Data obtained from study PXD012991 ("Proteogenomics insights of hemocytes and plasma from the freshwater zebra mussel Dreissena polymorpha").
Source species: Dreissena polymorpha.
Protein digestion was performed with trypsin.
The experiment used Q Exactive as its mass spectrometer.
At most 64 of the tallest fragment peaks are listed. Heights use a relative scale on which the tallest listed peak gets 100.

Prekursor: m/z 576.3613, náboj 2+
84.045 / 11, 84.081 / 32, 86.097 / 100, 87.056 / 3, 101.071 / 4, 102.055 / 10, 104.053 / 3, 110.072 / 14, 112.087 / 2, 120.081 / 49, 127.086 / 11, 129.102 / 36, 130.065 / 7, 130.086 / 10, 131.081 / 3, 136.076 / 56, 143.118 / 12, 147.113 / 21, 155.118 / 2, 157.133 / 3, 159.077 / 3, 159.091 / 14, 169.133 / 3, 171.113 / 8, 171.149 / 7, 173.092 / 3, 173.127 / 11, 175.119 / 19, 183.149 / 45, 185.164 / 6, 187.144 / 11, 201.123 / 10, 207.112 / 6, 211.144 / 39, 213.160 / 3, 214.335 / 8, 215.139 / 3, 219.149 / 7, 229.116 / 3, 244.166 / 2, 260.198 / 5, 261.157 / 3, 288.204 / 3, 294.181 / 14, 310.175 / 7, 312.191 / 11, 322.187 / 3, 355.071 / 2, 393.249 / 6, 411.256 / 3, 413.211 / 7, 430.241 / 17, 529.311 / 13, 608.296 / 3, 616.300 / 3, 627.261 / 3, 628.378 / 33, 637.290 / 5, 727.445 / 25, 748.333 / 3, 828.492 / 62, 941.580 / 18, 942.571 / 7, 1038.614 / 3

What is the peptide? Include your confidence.
IPITVVVPASR
Conf.: high, 99%

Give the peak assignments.
86.097	imm L/I
828.492	y8+
183.149	a2+
211.144	b2+
628.378	y6+
727.445	y7+
175.119	y1+
941.580	y9+
430.241	y4+
294.181	int(PIT-H2O)
529.311	y5+
173.127	int(TV-CO)
312.191	int(PIT)
187.144	int(IT-CO)
201.123	int(TV)
413.211	y4-NH3+
215.139	int(IT)
159.077	int(AS)
131.081	int(AS-CO)
112.087	imm R-NH3